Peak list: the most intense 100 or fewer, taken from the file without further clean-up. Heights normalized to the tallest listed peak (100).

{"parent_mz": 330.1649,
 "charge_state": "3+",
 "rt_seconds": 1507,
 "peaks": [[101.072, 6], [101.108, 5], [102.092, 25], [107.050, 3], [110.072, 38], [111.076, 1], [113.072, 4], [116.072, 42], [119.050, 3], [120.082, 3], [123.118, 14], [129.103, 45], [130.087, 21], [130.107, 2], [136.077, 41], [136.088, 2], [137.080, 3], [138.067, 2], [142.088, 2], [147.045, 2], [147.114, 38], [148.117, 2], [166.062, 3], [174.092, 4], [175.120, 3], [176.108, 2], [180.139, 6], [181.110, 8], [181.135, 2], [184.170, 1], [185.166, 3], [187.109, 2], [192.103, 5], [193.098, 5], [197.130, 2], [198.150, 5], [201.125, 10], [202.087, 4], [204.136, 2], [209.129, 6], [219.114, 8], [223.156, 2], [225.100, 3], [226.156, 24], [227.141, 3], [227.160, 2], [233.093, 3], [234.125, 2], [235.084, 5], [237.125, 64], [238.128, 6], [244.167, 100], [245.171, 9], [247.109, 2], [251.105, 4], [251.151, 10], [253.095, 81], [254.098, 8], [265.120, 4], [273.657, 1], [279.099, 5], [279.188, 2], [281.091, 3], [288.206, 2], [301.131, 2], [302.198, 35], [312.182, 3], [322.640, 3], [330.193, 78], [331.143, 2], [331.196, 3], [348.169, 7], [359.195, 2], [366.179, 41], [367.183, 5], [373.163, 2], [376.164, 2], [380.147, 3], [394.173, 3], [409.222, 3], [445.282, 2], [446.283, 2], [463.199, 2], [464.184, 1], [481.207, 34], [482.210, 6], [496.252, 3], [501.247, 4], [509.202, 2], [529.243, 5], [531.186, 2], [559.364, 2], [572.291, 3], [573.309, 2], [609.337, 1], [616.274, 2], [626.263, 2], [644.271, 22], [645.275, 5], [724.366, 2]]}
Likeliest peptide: TYDIHDPK
Conf.: 99%
Lower-ranked matches: n/a
Modifications: none
Chemical formula: C44H65N11O15
Calculated monoisotopic mass: 987.4662 Da
Error: +6.8 ppm
Explained intensity: 50%
Backbone bonds with an ion: 6 of 7
Protein match: Protein odr-4 homolog (ODR4, Q5SWX8)
Residues: 151-158
Precursor neutral mass: 987.473 Da
Residues whose order the peaks leave open: T1-Y2
Marked peaks: {"101.108": "imm(K)", "110.072": "imm(H)", "111.076": "imm(H)+i", "129.103": "y1-H2O", "130.087": "y1-NH3", "130.107": "y1-H2O+i", "136.077": "imm(Y)", "137.080": "imm(Y)+i", "147.114": "y1", "148.117": "y1+i", "226.156": "y2-H2O", "227.141": "y2-NH3", "227.160": "y2-H2O+i", "237.125": "a2", "238.128": "a2+i", "244.167": "y2", "245.171": "y2+i", "247.109": "b2-H2O", "265.120": "b2", "359.195": "y3", "366.179": "internal DIH", "367.183": "internal DIH+i", "373.163": "b6^2", "380.147": "b3", "481.207": "internal DIHD", "482.210": "internal DIHD+i", "496.252": "y4", "529.243": "internal YDIH", "609.337": "y5", "724.366": "y6"}

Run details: The sample was taken from Homo sapiens. Sample details: method: Q Exactive, LC-MS/MS. Proteins were subjected to digestion with trypsin. Which fragmentation method? HCD.